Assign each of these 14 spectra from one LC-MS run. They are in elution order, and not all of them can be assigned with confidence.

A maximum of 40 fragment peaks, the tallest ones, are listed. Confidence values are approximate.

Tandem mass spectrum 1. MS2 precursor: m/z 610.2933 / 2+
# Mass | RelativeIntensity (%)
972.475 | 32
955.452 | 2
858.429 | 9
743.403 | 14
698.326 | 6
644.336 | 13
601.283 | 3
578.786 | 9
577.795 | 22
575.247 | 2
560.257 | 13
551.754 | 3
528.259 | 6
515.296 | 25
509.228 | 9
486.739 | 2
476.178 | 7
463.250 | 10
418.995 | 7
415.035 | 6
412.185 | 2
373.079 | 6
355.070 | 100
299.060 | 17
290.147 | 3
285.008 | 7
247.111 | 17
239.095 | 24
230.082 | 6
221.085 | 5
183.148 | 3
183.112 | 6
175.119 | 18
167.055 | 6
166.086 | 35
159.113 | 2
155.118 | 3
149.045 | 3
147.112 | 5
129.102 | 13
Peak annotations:
ion	m/z
y1	175.12
y2	290.15
y4	515.30
y5	644.34
y6	743.40
y7	858.43
y8	972.48
y8++	486.74
y9++	560.26
b2	247.11
b4	476.18
b5	575.25
y8-NH3	955.45
y9-CH4SO++	528.26
b2-CH4SO	183.11
b4-CH4SO	412.19
p-CH4SO++	577.80
p-NH3++	601.28
Sequence: VM(+15.99)NDVEPKDR via the M+1 peak
Certainty: 0.99
Runners-up: none

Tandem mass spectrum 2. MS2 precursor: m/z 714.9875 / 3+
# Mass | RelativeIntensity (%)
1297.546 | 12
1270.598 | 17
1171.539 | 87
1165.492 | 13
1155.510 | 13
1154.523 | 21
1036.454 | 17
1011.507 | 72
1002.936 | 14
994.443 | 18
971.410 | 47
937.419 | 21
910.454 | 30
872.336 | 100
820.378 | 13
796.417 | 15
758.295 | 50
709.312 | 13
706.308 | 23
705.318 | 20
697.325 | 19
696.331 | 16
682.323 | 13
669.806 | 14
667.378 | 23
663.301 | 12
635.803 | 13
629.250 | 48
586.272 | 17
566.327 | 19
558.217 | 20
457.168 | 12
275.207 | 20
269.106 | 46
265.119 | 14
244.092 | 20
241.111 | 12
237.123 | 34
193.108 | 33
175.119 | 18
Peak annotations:
ion	m/z
y1	175.12
y6	706.31
y7	820.38
y10	1270.60
y10++	635.80
b9	1165.49
b11-H2O++	709.31
Sequence: TFTM(+15.99)MENFFRNMDLGDR via the M+2 peak
Certainty: 0.15
Runners-up: TFTMM(+15.99)ENFFRNMDLGDR via the M+2 peak (prob. 0.15)
Localization is not certain.

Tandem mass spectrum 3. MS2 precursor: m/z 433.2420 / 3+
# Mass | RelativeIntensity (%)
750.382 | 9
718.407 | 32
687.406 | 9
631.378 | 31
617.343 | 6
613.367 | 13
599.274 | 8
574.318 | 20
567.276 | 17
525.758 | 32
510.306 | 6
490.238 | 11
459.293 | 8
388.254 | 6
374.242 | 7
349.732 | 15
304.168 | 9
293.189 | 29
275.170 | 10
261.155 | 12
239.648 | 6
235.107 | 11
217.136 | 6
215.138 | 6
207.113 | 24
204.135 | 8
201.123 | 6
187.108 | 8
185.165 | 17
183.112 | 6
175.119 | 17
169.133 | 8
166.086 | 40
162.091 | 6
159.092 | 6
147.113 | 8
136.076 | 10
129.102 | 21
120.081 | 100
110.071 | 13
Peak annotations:
ion	m/z
y1	175.12
a2	185.17
Imm-H	110.07
Sequence: LVDVSQHMIVR via the M+1 peak
Certainty: 0.35
Runners-up: none

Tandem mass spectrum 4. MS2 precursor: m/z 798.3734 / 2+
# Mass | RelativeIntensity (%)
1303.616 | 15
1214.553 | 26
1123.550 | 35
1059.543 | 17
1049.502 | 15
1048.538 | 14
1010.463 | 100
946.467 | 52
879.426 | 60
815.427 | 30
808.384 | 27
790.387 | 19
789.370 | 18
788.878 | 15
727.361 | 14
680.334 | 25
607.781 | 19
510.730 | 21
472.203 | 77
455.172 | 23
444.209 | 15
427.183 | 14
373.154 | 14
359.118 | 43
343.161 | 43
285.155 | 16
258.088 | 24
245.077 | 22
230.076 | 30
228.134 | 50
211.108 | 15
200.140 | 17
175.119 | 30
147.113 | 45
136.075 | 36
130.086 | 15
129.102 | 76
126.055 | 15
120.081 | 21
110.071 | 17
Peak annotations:
ion	m/z
y1	147.11
y7	808.38
y8	879.43
y9	1010.46
y10	1123.55
b2	228.13
b3	343.16
b4	472.20
y1-H2O	129.10
y1-NH3	130.09
y8-CH4SO	815.43
y9-CH4SO	946.47
y10-CH4SO	1059.54
y12-CH4SO	1303.62
b2-NH3	211.11
b4-NH3	455.17
a2	200.14
a4	444.21
p-H2O++	788.88
int(ND)	230.08
int(DE)	245.08
int(NDE)	359.12
Sequence: INDEIMAQTM(+15.99)EGVK via the M+1 peak
Certainty: 0.99
Runners-up: none

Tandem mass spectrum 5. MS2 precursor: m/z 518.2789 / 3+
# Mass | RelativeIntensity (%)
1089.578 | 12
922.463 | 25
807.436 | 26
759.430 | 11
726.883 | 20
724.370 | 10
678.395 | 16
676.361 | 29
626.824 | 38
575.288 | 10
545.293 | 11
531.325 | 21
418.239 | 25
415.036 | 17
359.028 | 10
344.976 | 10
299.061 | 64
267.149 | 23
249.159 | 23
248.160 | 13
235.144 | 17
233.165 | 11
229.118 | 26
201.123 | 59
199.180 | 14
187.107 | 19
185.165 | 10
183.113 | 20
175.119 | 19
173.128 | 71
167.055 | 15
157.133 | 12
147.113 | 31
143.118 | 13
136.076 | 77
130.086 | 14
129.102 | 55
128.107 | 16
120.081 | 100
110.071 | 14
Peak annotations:
ion	m/z
y1	147.11
y2	248.16
y9	1089.58
y9++	545.29
y10++	626.82
y11++	676.36
y12++	726.88
b2	201.12
y1-H2O	129.10
y1-NH3	130.09
b2-H2O	183.11
a2	173.13
Imm-Y	136.08
Sequence: VTVYDEVQKEITK via the M+1 peak
Certainty: 0.99
Runners-up: none

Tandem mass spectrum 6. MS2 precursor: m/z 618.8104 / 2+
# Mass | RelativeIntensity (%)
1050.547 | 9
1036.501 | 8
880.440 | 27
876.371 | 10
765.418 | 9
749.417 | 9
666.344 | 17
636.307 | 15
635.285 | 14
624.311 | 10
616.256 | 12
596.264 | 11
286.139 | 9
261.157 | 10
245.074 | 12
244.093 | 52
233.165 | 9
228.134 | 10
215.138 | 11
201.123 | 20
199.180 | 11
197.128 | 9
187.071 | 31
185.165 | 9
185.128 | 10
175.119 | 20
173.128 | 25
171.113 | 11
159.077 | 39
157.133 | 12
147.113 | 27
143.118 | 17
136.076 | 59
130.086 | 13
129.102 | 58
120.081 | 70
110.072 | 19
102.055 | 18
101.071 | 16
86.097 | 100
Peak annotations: no ion series assigned
Sequence: no peptide assigned

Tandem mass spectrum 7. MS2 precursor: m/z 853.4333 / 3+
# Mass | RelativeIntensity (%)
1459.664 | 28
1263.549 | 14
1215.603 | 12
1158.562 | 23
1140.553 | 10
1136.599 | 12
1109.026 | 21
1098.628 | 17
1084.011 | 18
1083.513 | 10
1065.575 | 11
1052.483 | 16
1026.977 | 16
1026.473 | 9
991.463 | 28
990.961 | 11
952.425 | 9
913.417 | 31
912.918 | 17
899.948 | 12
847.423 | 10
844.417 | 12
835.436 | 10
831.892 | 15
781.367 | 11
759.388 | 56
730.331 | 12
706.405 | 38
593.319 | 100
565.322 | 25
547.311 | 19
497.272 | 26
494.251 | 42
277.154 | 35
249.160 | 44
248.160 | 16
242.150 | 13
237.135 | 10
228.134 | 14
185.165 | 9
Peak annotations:
ion	m/z
y2	248.16
y5	547.31
y7	759.39
y11	1263.55
y13	1459.66
y13++	730.33
y17++	952.43
y19++	1052.48
y20++	1109.03
y21++	1158.56
b10	1098.63
b16++	899.95
y4-NH3++	237.14
p-NH3+++	847.42
Sequence: KLVLSLGYSHPVEMEDPDGIETK via the M+1 peak
Certainty: 0.90
Runners-up: none

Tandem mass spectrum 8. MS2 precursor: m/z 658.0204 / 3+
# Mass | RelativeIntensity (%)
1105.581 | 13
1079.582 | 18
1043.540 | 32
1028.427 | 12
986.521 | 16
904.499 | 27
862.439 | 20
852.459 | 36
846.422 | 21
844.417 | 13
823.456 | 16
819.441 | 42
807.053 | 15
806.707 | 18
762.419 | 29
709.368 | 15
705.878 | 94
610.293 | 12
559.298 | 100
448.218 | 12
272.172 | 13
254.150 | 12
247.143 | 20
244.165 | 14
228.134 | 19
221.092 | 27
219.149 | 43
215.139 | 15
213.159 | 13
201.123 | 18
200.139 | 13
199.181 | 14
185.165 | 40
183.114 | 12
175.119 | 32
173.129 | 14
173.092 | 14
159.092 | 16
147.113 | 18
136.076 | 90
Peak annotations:
ion	m/z
y1	175.12
y4	559.30
y12++	705.88
y13++	762.42
y14++	819.44
y16++	904.50
b2	221.09
b4	448.22
int(LN-CO)	200.14
int(LN)	228.13
Imm-Y	136.08
Imm-W	159.09
Sequence: YGLNIGVVRPEVDPTWR via the M+1 peak
Certainty: 0.90
Runners-up: none

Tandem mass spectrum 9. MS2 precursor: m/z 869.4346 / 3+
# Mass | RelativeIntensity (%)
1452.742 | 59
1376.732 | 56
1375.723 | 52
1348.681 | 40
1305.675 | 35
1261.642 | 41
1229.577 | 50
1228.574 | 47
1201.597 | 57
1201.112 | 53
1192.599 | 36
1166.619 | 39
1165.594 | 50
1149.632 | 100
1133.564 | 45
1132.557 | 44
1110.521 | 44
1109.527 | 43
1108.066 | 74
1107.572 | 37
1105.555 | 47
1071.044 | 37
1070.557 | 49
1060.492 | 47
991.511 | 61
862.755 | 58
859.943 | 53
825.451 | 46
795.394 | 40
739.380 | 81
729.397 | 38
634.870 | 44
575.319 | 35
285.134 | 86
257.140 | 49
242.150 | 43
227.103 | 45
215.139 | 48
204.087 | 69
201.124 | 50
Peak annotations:
ion	m/z
y7	825.45
y10	1149.63
y10++	575.32
y12	1375.72
b9	1060.49
b11	1228.57
y11-NH3	1261.64
p-NH3+++	862.76
b11 M+1	1229.58
y12 M+1	1376.73
Sequence: FLHTLEDM(+15.99)GPAPEPNLTVLYSSR via the M+3 peak
Certainty: 0.55
Runners-up: none

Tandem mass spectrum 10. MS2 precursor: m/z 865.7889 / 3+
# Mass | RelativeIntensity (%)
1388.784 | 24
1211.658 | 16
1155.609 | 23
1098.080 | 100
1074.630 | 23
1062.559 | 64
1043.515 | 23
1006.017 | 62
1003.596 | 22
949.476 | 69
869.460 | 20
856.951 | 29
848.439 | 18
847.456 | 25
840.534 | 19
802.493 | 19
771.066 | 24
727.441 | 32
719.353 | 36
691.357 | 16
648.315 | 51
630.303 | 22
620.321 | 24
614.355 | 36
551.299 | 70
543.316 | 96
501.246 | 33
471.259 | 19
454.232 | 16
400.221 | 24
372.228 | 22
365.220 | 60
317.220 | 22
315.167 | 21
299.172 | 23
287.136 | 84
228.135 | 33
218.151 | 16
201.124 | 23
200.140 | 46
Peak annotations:
ion	m/z
y3	317.22
y5	543.32
y6	614.36
y7	727.44
y9	1003.60
y10	1074.63
y13	1388.78
y16++	869.46
y17++	949.48
y18++	1006.02
y19++	1062.56
y20++	1098.08
b3	287.14
b4	400.22
b5	471.26
b5-NH3	454.23
a4	372.23
int(KA)	200.14
int(NI)	228.14
int(ANI)	299.17
int(GEK)	315.17
Sequence: TANIALIC(+57.02)YADGEKAYILAPEGLK via the M+1 peak
Certainty: 0.99
Runners-up: none

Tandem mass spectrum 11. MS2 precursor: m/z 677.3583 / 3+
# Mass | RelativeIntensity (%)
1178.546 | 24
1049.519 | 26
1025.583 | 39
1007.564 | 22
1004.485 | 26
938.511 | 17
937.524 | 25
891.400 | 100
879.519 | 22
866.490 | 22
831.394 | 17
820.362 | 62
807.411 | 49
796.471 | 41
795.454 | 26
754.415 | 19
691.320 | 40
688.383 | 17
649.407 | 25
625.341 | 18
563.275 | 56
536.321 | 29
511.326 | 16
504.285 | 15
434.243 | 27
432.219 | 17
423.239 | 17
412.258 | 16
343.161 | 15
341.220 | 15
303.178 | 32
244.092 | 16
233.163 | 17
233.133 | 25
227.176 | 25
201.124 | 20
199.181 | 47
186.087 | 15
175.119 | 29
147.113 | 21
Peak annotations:
ion	m/z
y1	175.12
y2	303.18
y3	432.22
y5	691.32
y6	820.36
y7	891.40
y8	1004.49
b4	423.24
b5	536.32
b6	649.41
b7	796.47
b9	1025.58
b8-H2O	879.52
b9-H2O	1007.56
b9-H2O++	504.29
int(IL-CO)	199.18
int(IL)	227.18
Sequence: SVVHILFTQIAEQMEQR via the M+1 peak
Certainty: 0.99
Runners-up: none

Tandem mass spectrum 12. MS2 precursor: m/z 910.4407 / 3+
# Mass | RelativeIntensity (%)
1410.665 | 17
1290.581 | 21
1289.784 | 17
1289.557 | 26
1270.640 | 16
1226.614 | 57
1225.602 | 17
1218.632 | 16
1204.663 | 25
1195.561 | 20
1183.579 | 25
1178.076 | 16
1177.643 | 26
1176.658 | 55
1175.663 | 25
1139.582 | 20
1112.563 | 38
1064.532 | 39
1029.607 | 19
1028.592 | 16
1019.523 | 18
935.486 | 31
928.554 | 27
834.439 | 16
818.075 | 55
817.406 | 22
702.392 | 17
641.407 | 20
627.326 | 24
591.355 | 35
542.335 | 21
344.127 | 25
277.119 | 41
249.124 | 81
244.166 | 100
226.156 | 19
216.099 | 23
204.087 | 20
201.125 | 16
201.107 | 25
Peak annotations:
ion	m/z
y2	244.17
y6	542.34
y7	641.41
y10	928.55
y12	1204.66
y19++	1019.52
y21++	1112.56
y22++	1178.08
y23++	1226.61
y23+++	818.08
b2	277.12
y2-H2O	226.16
a2	249.12
int(PMD)	344.13
Sequence: FEPMDANGEELYKFESTVVGGAIPK via the M+1 peak
Certainty: 0.90
Runners-up: none

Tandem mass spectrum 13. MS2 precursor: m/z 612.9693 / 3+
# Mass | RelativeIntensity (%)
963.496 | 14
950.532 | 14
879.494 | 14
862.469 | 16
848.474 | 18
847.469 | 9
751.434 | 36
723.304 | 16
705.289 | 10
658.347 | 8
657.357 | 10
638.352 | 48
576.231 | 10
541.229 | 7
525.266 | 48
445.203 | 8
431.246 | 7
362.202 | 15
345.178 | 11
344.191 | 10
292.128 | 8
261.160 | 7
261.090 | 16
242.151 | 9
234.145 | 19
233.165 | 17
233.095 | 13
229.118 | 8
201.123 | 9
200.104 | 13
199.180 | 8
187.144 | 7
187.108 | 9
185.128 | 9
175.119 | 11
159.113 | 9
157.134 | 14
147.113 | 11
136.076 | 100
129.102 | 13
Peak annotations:
ion	m/z
y1	147.11
y2	234.15
y3	362.20
y4	525.27
y5	638.35
y6	751.43
y7	879.49
y8	950.53
b2	261.09
b5	576.23
b6	723.30
y1-H2O	129.10
y3-H2O	344.19
y3-NH3	345.18
y7-NH3	862.47
y7-H2O++	431.25
b6-H2O	705.29
a2	233.10
int(SV-CO)	159.11
int(SV)	187.11
int(AQ)	200.10
int(VE-CO)	201.12
int(VE)	229.12
int(QL)	242.15
int(YQ)	292.13
Imm-Y	136.08
Sequence: MESVEFYAQLLYQSK via the M+1 peak
Certainty: 0.99
Runners-up: none

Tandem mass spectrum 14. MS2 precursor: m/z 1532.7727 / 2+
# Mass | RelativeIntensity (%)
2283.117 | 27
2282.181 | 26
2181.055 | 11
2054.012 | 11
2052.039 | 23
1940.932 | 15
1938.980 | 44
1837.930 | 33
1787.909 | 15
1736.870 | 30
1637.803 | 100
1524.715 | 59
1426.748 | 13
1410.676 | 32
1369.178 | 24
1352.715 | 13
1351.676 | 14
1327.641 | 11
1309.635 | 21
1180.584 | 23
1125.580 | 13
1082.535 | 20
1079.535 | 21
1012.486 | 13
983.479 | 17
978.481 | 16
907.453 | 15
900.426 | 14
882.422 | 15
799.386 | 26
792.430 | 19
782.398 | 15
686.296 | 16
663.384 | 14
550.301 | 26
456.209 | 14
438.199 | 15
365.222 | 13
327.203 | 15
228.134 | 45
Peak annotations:
ion	m/z
y3	365.22
y5	550.30
y6	663.38
y7	792.43
y8	907.45
y9	978.48
y10	1079.54
y11	1180.58
y12	1309.64
y13	1410.68
y14	1524.72
y15	1637.80
y16	1736.87
y17	1837.93
y18	1938.98
y19	2052.04
y20	2181.06
y21	2282.18
y26++	1369.18
b2	228.13
b3	327.20
b8	782.40
b10	1012.49
b11	1125.58
b14	1426.75
y20-NH3++	1082.54
int(PDGSV)	456.21
Sequence: VQVPDGSVTELTTVLNTETTADEINAAFK via the M+1 peak
Certainty: 0.99
Runners-up: none

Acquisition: The digesting enzyme was trypsin.